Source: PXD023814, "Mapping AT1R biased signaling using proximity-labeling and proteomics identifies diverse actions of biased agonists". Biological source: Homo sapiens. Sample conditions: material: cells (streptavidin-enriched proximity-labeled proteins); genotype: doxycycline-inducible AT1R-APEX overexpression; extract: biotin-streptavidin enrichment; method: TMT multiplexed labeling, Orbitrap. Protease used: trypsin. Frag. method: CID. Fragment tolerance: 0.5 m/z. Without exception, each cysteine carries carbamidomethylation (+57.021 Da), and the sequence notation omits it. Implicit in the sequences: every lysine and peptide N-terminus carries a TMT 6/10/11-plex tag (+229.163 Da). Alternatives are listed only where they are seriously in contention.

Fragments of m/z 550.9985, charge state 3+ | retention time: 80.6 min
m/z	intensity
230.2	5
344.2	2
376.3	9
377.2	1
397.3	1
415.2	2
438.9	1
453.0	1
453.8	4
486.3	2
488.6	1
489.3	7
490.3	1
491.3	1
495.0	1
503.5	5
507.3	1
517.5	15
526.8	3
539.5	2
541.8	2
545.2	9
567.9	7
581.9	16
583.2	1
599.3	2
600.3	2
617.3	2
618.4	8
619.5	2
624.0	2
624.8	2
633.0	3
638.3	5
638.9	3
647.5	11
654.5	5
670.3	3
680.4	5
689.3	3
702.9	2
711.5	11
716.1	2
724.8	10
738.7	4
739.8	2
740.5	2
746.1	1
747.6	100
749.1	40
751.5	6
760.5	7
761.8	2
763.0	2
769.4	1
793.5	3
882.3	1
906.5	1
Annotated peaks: 376.3: y1, 489.3: y2, 618.4: y3, 526.8: y7 2+, 654.5: y10 2+, 486.3: b3, 670.3: b5, 517.5: b8 2+, 581.9: b9 2+, 638.3: b10 2+, 545.2: parent-H2O 3+, 377.2: y1 iso1, 490.3: y2 iso1, 619.5: y3 iso1
Putative peptide: NAAIAVLEELK and a sodium ion in place of a proton (+21.982 Da), position not fixed by the fragments
Certainty: high
Observed mass: 1649.974 Da